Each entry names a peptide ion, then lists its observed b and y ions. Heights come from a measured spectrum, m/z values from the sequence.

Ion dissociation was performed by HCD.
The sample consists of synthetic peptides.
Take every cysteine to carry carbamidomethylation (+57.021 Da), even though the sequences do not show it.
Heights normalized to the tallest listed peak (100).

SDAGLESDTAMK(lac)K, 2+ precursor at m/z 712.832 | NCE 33
147.1128 , 20 = y1
203.0663 , 49 = b2
274.1034 , 19 = b3
331.1248 , 44 = b4
347.2289 , 48 = y2
444.2089 , 13 = b5
478.2694 , 29 = y3
549.3065 , 16 = y4
573.2515 , 4 = b6
650.3542 , 31 = y5
660.2835 , 2 = b7
669.3163 , 6 = y12^2
765.3811 , 20 = y6
852.4131 , 80 = y7
981.4557 , 100 = y8
1094.5398 , 24 = y9
1151.5613 , 39 = y10
1222.5984 , 11 = y11

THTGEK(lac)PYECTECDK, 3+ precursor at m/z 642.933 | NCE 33
147.1128 , 100 = y1
262.1397 , 65 = y2
652.2607 , 23 = y5
1115.5004 , 23 = b9

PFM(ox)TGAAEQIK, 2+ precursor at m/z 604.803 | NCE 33
147.1128 , 35 = y1
245.1284 , 71 = b2
260.1969 , 17 = y2
388.2554 , 16 = y3
392.1638 , 37 = b3
482.7420 , 5 = y9^2
493.2115 , 5 = b4
517.2980 , 16 = y4
550.2330 , 3 = b5
556.2762 , 7 = y10^2
588.3351 , 26 = y5
621.2701 , 10 = b6
659.3723 , 11 = y6
692.3073 , 10 = b7
716.3937 , 57 = y7
817.4414 , 100 = y8
821.3498 , 6 = b8
964.4768 , 58 = y9
1111.5452 , 22 = y10

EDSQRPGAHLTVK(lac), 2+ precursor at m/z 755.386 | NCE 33
110.0706 , 33 = immonium H
419.2500 , 9 = y3
489.7230 , 100 = b9^2
532.3341 , 20 = y4
546.2651 , 34 = b10^2
616.2686 , 39 = b5
633.3517 , 72 = y11^2
841.3799 , 31 = b8
894.5043 , 33 = y8
978.4388 , 59 = b9
1091.5228 , 50 = b10

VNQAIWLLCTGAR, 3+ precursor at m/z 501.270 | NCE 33
175.1190 , 14 = y1
214.1186 , 9 = b2
246.1561 , 2 = y2
282.6316 , 4 = y5^2
303.1775 , 18 = y3
342.1772 , 15 = b3
404.2252 , 39 = y4
413.2143 , 17 = b4
526.2984 , 14 = b5
564.2559 , 100 = y5
677.3399 , 67 = y6
712.3777 , 15 = b6
790.4240 , 21 = y7
825.4617 , 7 = b7
976.5033 , 10 = y8

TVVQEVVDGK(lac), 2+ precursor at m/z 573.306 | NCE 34
201.1234 , 100 = b2
219.1339 , 9 = y1
276.1554 , 70 = y2
391.1823 , 39 = y3
557.2930 , 19 = b5
945.4888 , 43 = y8

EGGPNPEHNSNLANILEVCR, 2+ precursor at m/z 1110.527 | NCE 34
175.1190 , 46 = y1
244.0928 , 7 = b3
335.1496 , 30 = y2
341.1456 , 7 = b4
434.2180 , 38 = y3
455.1885 , 13 = b5
552.2413 , 8 = b6
563.2606 , 27 = y4
676.3447 , 34 = y5
681.2839 , 15 = b7
770.3884 , 21 = y13^2
789.4287 , 21 = y6
818.3428 , 23 = b8
883.4362 , 46 = y15^2
903.4717 , 30 = y7
932.3857 , 9 = b9
974.5088 , 62 = y8
1046.0055 , 7 = y19^2
1087.5929 , 38 = y9
1201.6357 , 31 = y10
1288.6678 , 70 = y11
1402.7107 , 100 = y12
1431.6248 , 11 = b14
1539.7697 , 69 = y13
1544.7089 , 8 = b15
1668.8123 , 15 = y14
1765.8650 , 37 = y15

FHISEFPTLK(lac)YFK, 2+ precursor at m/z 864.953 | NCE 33
147.1128 , 24 = y1
285.1346 , 100 = b2
294.1812 , 28 = y2
398.2187 , 34 = b3
657.3607 , 14 = y4
968.5452 , 20 = y7
1115.6135 , 13 = y8
1331.6882 , 16 = y10

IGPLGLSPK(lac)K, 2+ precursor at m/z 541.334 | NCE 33
147.1128 , 11 = y1
171.1128 , 6 = b2
268.1656 , 24 = b3
347.2289 , 8 = y2
381.2496 , 4 = b4
407.7553 , 3 = y7^2
438.2711 , 6 = b5
444.2816 , 54 = y3
456.2816 , 48 = y8^2
468.2816 , 3 = b9^2
484.7924 , 13 = y9^2
531.3137 , 35 = y4
644.3978 , 13 = y5
701.4192 , 100 = y6
814.5033 , 34 = y7
911.5560 , 10 = y8
968.5775 , 27 = y9

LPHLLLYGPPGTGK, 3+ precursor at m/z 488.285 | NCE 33
147.1128 , 18 = y1
181.6053 , 14 = y4^2
204.1343 , 8 = y2
211.1441 , 4 = b2
278.6581 , 43 = y6^2
305.1819 , 11 = y3
348.2030 , 28 = b3
362.2034 , 16 = y4
459.2562 , 100 = y5
461.2871 , 42 = b4
556.3090 , 62 = y6
574.3712 , 48 = b5
613.3304 , 65 = y7
687.4552 , 29 = b6
776.3937 , 18 = y8
850.5186 , 3 = b7
907.5400 , 8 = b8

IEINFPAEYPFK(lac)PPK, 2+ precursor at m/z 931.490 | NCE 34
147.1128 , 5 = y1
243.1339 , 61 = b2
244.1656 , 19 = y2
341.2183 , 100 = y3
356.2180 , 8 = b3
470.2609 , 9 = b4
541.3344 , 12 = y4
617.3293 , 11 = b5
623.3293 , 5 = y10^2
696.8635 , 2 = y11^2
714.3821 , 2 = b6
785.4556 , 27 = y6
948.5189 , 11 = y7
1077.5615 , 4 = y8
1148.5986 , 6 = y9
1245.6514 , 38 = y10
1392.7198 , 4 = y11
1506.7627 , 2 = y12

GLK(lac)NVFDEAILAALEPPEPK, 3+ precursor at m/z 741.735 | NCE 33
147.1128 , 1 = y1
171.1128 , 1 = b2
244.1656 , 17 = y2
284.1605 , 1 = y5^2
366.2080 , 1 = b6^2
371.2289 , 8 = b3
373.2082 , 1 = y3
405.2238 , 1 = y7^2
423.7214 , 2 = b7^2
440.7424 , 1 = y8^2
470.2609 , 7 = y4
476.2609 , 1 = y9^2
485.2718 , 3 = b4
488.2427 , 5 = b8^2
523.7613 , 7 = b9^2
567.3137 , 100 = y5
580.3033 , 6 = b10^2
584.3402 , 9 = b5
636.8453 , 3 = b11^2
672.3639 , 1 = b12^2
696.3563 , 12 = y6
731.4086 , 4 = b6
809.4404 , 13 = y7
846.4356 , 3 = b7
880.4775 , 22 = y8
951.5146 , 22 = y9
975.4782 , 6 = b8
1046.5153 , 20 = b9
1064.5986 , 11 = y10
1159.5994 , 9 = b10
1177.6827 , 1 = y11
1248.7198 , 1 = y12
1272.6835 , 1 = b11
1343.7206 , 1 = b12
1377.7625 , 1 = y13
1414.7577 , 1 = b13
1492.7893 , 1 = y14
1639.8578 , 1 = y15

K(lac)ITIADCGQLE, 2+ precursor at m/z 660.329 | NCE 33
148.0604 , 62 = y1
261.1445 , 100 = y2
300.1918 , 8 = b5^2
314.2074 , 47 = b2
357.7053 , 12 = b6^2
389.2031 , 2 = y3
415.2551 , 65 = b3
466.2313 , 4 = b8^2
528.3392 , 35 = b4
599.3763 , 43 = b5
714.4033 , 36 = b6
931.4553 , 13 = b8